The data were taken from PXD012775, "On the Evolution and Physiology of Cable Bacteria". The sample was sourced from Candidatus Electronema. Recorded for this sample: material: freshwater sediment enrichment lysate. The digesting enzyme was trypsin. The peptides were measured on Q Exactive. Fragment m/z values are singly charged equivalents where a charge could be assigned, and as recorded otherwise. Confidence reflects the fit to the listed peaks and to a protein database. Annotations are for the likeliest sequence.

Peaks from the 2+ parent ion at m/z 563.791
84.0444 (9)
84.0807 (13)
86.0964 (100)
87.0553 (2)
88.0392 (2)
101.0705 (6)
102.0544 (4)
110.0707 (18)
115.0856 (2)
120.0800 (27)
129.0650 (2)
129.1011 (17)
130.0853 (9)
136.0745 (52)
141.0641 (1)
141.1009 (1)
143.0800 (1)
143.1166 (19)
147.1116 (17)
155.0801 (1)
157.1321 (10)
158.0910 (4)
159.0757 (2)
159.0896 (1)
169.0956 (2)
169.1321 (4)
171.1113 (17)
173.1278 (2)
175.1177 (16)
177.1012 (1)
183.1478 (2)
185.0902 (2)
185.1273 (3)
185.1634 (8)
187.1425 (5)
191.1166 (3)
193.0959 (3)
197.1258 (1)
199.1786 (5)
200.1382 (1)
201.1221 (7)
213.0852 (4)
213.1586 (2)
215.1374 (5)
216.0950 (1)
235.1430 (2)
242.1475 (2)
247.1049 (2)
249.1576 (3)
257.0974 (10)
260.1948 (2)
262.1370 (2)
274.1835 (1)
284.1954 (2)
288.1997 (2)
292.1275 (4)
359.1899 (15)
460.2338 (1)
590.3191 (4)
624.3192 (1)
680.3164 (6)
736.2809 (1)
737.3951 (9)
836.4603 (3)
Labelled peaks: 84.0807 = imm K-NH3 | 86.0964 = imm L/I | 88.0392 = imm D | 129.1011 = y(1)-H2O | 130.0853 = y(1)-NH3 | 136.0745 = imm Y | 143.1166 = a(2) | 147.1116 = y(1) | 157.1321 = internal AL-CO | 171.1113 = b(2) | 185.0902 = internal PD-CO | 185.1273 = internal AL | 213.0852 = internal PD | 262.1370 = y(2) | 284.1954 = b(3) | 359.1899 = y(3) | 460.2338 = y(4) | 680.3164 = y(6)
Top candidate: VALYGYTPDK - very high
Calculated monoisotopic mass: 1125.5706 Da; Bond coverage: 7 of 9; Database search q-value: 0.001